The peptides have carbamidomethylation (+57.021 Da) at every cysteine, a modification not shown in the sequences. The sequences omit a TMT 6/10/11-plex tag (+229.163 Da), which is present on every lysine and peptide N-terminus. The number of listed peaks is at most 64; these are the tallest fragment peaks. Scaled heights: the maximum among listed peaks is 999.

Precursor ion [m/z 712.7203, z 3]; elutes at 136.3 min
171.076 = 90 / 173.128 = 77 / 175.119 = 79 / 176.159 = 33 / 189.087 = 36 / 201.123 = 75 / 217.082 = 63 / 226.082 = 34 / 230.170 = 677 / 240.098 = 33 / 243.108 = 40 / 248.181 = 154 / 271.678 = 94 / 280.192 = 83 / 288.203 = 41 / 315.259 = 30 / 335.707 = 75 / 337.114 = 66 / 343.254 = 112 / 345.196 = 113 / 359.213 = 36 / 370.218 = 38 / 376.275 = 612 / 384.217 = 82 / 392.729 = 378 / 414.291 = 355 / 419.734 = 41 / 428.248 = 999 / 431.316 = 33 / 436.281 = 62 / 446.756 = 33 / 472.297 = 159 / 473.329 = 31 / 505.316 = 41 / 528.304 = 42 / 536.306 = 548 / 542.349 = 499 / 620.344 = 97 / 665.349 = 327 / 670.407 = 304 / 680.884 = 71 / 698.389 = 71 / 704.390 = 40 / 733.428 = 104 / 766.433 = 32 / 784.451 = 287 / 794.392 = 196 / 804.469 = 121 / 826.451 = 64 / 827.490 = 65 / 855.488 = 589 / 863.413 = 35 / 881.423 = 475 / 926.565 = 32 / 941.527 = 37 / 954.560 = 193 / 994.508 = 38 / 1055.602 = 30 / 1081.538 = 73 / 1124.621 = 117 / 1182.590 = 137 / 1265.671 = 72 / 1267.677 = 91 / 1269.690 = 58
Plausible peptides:
* LAQQNAVTSLSEECK: very strong, 99%
Modifications: only the fixed ones | Formula: C84[13C]8H156N22[15N]2O31S | Calculated mass: 2135.1298 Da | Intensity explained: 63% | Protein match: Protein-tyrosine kinase 2-beta (PTK2B, Q14289) | Residues: 959-973
Fragment matches:
y1	376.275
y2	536.306
y3	665.349
y4	794.392
y5	881.423
y6	994.508
y7	1081.538
y8	1182.590
b1	343.254
b2	414.291
b3	542.349
b4	670.407
b5	784.451
b6	855.488
b7	954.560
b8	1055.602
y5-H2O	863.413
b9-H2O	1124.621
a1	315.259
a6	827.490
a7	926.565
int(TS-H2O)	171.076
int(VT-CO)	173.128
int(TS)	189.087
int(VT)	201.123
int(SE)	217.082
int(QN)	243.108
tag ion	230.170

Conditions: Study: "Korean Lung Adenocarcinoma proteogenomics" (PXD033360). The sample was obtained from Homo sapiens. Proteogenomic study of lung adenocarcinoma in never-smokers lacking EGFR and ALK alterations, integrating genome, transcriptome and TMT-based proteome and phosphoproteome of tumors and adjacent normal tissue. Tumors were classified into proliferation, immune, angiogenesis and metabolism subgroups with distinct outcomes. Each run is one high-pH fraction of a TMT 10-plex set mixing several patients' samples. The digesting enzyme was trypsin. Data were collected with HCD fragmentation on Q Exactive.